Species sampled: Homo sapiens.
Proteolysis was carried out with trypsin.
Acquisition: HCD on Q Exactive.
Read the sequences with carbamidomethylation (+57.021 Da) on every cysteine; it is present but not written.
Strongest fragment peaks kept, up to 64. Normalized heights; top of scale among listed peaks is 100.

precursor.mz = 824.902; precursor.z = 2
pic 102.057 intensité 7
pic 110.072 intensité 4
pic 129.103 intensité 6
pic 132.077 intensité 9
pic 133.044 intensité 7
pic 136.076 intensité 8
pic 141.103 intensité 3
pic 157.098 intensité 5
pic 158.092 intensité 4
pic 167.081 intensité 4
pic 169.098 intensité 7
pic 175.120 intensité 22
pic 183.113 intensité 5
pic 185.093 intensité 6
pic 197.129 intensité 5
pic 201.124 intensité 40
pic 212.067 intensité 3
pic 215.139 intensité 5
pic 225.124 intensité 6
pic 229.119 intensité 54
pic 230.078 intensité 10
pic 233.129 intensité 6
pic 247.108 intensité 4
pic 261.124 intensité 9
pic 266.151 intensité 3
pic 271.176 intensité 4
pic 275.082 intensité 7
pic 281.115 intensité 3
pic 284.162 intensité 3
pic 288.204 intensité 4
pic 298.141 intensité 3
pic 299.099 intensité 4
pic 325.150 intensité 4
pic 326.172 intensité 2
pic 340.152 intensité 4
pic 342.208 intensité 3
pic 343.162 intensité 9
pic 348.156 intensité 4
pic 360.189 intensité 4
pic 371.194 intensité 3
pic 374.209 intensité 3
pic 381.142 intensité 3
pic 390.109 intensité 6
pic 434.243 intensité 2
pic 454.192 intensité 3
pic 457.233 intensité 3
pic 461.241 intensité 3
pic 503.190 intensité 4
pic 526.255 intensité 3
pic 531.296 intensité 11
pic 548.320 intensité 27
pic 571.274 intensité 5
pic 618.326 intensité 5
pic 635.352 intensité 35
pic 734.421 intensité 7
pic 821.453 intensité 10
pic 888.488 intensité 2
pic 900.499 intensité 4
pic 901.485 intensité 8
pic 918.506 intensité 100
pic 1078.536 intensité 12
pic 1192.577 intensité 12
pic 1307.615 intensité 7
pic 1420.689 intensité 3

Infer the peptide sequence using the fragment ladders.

Precursor (2+) at m/z 824.902: neutral mass 1647.789 Da.

Stepping through the y ions from the C-terminus, beginning from water plus a proton (19.018):
y1 175.120: +156.102 = R
y2 288.204: +113.084 = L/I
y4 548.320: +260.116 = maybe L/I + M(+15.99), or P + Y; order not shown
y5 635.352: +87.032 = S
y6 734.421: +99.069 = V
y7 821.453: +87.032 = S
y8 918.506: +97.053 = P
y9 1078.536: +160.030 = C(+57.02)
y10 1192.577: +114.041 = N
y11 1307.615: +115.038 = D
y12 1420.689: +113.074 = L/I
Between the last y ion and the whole peptide (MH+): 228.11 = maybe D + L/I, or E + V, or M + P; order not shown

b ladder as read from the N-terminus, with a proton (1.007) as the base:
b2 229.119: +228.112 = maybe D + L/I, or E + V, or M + P; order not shown
b4 457.233: +228.114 = maybe D + L/I, or E + V; order not shown
b5 571.274: +114.041 = N

What the steps support is (228.112 Da)LDNCPSVS(260.116 Da)LR; they leave the rest open. Each L may be isoleucine.

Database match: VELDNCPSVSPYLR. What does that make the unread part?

228.112 Da is VE, whose residues add up to 228.111.
260.116 Da is PY, whose residues add up to 260.116.
Peptide mass: 1647.793 Da (calculated).

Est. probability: 99%
Assignments: y1+ 175.120; y2+ 288.204; y4+ 548.320; y5+ 635.352; y6+ 734.421; y7+ 821.453; y8+ 918.506; y9+ 1078.536; y10+ 1192.577; y11+ 1307.615; y12+ 1420.689; b2+ 229.119; b4+ 457.233; b5+ 571.274; y1-NH3+ 158.092; y2-NH3+ 271.176; y3-NH3+ 434.243; y4-NH3+ 531.296; y5-NH3+ 618.326; y8-H2O+ 900.499; y8-NH3+ 901.485; a2+ 201.124; int. PS-CO 157.098; int. PS-H2O 167.081; int. PS 185.093; int. DN 230.078; int. PY-CO 233.129; int. PY 261.124; int. PSV-H2O 266.151; int. NC 275.082; int. PSV 284.162; int. LDN 343.162; int. SPY 348.156; int. PSVS 371.194; int. PYL 374.209; int. DNC 390.109; int. SPYL 461.241; int. LDNC 503.190; immonium E 102.057; immonium C(cam) 133.044; immonium Y 136.076